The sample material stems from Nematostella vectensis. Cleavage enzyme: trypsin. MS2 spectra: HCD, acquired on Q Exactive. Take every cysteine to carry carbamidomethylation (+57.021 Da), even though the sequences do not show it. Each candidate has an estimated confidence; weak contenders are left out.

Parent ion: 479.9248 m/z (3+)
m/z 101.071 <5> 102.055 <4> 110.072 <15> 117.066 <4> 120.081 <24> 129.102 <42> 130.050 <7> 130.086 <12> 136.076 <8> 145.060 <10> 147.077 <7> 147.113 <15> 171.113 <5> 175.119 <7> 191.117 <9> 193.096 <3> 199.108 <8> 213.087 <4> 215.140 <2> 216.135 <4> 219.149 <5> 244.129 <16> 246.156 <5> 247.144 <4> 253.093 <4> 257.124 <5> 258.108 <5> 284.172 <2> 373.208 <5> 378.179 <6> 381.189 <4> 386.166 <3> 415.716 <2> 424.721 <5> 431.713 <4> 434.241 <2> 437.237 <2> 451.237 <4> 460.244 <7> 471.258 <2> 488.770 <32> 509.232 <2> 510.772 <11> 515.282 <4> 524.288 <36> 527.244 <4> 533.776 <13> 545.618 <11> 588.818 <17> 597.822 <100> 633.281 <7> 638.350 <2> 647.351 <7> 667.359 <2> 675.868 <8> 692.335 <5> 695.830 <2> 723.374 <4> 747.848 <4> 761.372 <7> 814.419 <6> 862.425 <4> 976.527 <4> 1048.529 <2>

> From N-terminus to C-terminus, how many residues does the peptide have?
Its length is 14 residues.

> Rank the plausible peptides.
SGVFAPRPSTGPHK - 99%

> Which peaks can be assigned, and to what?
110.07 (imm(H)), 117.07 (a2), 120.08 (imm(F)), 129.10 (y1-H2O), 130.09 (y1-NH3), 145.06 (b2), 147.11 (y1), 191.12 (y3++), 216.14 (a3), 219.15 (int. VF-CO), 244.13 (b3), 247.14 (int. VF), 284.17 (y2), 488.77 (y9++), 515.28 (y10-H2O++), 524.29 (y10++), 588.82 (y11-H2O++), 597.82 (y11++), 638.35 (y12-H2O++), 647.35 (y12++), 667.36 (y13-NH3++), 675.87 (y13++), 723.37 (y7), 976.53 (y9)

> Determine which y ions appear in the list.
y1, y2, y3, y7, y9, y10, y11, y12 and y13.

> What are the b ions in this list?
b2 and b3.